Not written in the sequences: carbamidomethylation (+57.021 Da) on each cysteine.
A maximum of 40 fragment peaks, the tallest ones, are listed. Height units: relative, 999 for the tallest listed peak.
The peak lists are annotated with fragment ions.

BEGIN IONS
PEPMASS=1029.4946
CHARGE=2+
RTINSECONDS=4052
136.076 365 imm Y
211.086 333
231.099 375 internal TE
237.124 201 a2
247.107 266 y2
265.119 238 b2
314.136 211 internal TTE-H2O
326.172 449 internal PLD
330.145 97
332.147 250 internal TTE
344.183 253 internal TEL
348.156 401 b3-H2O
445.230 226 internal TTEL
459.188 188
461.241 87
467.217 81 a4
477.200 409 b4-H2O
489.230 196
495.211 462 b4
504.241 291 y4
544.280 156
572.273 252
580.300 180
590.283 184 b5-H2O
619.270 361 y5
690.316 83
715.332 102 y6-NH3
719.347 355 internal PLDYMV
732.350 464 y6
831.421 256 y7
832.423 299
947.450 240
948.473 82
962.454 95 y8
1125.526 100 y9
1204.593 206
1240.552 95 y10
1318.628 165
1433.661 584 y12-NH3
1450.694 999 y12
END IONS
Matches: {"YTTELPLDYMVLDKENN": "near certain, 99%"}
PTMs: none
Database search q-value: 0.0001
Neutral mass: 2056.975 Da

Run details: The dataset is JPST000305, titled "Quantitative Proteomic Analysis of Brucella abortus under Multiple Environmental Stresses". The sample material stems from Brucella abortus. Sample conditions: strain: 104-M; material: cells. Proteins were cut into peptides with trypsin. Instrument used: Q Exactive.